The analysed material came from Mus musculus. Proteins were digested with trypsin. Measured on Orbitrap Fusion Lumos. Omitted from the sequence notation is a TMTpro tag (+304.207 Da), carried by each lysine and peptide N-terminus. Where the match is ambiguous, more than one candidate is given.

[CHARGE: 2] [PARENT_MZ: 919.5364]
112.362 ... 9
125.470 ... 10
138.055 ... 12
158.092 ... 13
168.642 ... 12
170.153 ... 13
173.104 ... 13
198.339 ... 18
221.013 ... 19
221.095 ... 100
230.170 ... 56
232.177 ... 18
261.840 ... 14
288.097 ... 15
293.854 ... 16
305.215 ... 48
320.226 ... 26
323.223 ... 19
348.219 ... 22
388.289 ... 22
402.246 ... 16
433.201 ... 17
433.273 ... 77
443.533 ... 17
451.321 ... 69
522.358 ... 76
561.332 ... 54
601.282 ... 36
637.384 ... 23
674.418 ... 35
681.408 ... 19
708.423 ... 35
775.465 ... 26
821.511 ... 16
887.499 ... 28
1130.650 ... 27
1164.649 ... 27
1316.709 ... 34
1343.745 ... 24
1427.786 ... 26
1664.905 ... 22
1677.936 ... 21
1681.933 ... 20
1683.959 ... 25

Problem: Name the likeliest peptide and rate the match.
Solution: QQLTNQLADAK, probability 99%

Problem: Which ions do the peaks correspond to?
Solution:
m/z 305.215: whole tag
m/z 433.273: b1
m/z 451.321: y1
m/z 522.358: y2
m/z 561.332: b2
m/z 637.384: y3
m/z 674.418: b3
m/z 708.423: y4
m/z 775.465: b4
m/z 821.511: y5
m/z 1130.650: b7
m/z 1164.649: y8
m/z 1316.709: b9

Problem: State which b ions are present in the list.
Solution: b1, b2, b3, b4, b7 and b9.

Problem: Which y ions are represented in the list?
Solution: y1, y2, y3, y4, y5 and y8.